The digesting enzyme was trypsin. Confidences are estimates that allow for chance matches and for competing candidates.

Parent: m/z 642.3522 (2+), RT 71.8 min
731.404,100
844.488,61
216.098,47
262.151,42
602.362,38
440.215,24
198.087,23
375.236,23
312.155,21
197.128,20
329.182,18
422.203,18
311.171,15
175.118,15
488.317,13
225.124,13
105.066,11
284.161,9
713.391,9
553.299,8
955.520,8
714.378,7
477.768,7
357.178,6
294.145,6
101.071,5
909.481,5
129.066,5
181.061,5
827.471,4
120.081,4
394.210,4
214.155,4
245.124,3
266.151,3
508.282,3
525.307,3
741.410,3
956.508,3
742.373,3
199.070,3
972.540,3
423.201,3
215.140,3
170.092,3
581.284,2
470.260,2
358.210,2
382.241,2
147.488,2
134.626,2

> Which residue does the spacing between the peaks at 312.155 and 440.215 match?
The two peaks differ by 128.060; this matches glutamine (Q), residue mass 128.059.

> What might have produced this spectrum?
[Gln->pyro-Glu]-QISQIENLISR - 99%

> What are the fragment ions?
101.071	imm(Q)
175.118	y1+
197.128	a2+
198.087	internal SQ-H2O
216.098	internal SQ
225.124	b2+
245.124	y2-NH3+
262.151	y2+
284.161	a3+
294.145	b3-H2O+
311.171	internal ISQ-H2O
312.155	b3+
329.182	internal ISQ
357.178	internal IEN
358.210	y3-NH3+
375.236	y3+
422.203	b4-H2O+
440.215	b4+
470.260	internal IENL
477.768	y8-H2O++
488.317	y4+
525.307	a5+
553.299	b5+
602.362	y5+
713.391	y6-H2O+
714.378	y6-NH3+
731.404	y6+
827.471	y7-NH3+
844.488	y7+
955.520	y8-NH3+
972.540	y8+